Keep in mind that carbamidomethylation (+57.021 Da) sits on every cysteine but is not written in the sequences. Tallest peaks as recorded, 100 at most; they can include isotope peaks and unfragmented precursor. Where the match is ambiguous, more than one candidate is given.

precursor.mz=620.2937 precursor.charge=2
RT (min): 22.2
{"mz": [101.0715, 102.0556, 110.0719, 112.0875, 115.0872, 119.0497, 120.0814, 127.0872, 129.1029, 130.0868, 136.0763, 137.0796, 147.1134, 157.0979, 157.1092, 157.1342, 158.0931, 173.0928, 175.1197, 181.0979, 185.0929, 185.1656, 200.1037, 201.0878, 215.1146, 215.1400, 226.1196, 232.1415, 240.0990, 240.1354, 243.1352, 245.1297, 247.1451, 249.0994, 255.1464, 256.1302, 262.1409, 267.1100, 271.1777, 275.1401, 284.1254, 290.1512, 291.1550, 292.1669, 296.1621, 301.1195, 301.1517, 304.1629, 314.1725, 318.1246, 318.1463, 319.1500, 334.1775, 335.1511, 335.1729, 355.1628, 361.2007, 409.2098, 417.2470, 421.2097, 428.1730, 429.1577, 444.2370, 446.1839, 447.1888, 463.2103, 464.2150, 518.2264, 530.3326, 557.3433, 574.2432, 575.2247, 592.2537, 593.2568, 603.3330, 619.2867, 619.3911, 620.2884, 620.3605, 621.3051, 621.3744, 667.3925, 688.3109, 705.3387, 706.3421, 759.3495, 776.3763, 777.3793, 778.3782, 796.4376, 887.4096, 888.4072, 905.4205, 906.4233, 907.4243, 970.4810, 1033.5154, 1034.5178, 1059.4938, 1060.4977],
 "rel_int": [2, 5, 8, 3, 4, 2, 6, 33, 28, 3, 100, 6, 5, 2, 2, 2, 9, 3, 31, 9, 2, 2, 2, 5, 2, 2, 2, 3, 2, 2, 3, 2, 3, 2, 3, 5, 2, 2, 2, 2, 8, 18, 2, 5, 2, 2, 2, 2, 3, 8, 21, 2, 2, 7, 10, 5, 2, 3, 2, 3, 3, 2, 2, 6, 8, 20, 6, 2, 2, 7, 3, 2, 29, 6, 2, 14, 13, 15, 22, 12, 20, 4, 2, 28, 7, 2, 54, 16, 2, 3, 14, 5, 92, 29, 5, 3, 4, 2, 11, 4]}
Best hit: (carb)-YKEALEQCR 0.99
Mods: carbamylation on the N-terminus | Molecular formula: C51H82N16O18S | Calculated monoisotopic mass: 1238.5714 Da | Intensity explained: 63% | Bond coverage: 8 of 8 | Organism: Homo sapiens | Neutral mass: 1238.573 Da
Assignments: 101.0715 (imm Q); 102.0556 (imm E); 112.0875 (imm R-NH3); 136.0763 (imm Y); 137.0796 (imm Y isotope); 157.1092 (y1-H2O); 158.0931 (y1-NH3); 173.0928 (int(EA-CO)); 175.1197 (y1); 201.0878 (int(EA)); 215.1400 (int(LE-CO)); 243.1352 (int(LE)); 296.1621 (int(EAL-H2O)); 314.1725 (int(EAL)); 318.1246 (y2-NH3); 318.1463 (b2-NH3); 319.1500 (b2-NH3 isotope); 335.1511 (y2); 335.1729 (b2); 446.1839 (y3-NH3); 447.1888 (b3-NH3); 463.2103 (y3); 464.2150 (y3 isotope); 518.2264 (b4-NH3); 574.2432 (y4-H2O); 575.2247 (y4-NH3); 592.2537 (y4); 593.2568 (y4 isotope); 688.3109 (y5-NH3); 705.3387 (y5); 706.3421 (y5 isotope); 759.3495 (y6-NH3); 776.3763 (y6); 777.3793 (y6 isotope); 778.3782 (y6 2nd isotope); 887.4096 (y7-H2O); 888.4072 (y7-H2O isotope); 905.4205 (y7); 906.4233 (y7 isotope); 907.4243 (y7 2nd isotope); 1033.5154 (y8); 1034.5178 (y8 isotope)

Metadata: Organism: Homo sapiens. Sample details: clinical group: histologically normal; time: adult; material: CD4+ T cells; extract: SDS-PAGE gel protein fractionation; method: gel fractionation, LTQ Orbitrap Velos; fraction: 31. Proteolysis was carried out with trypsin. The spectra were recorded with HCD fragmentation.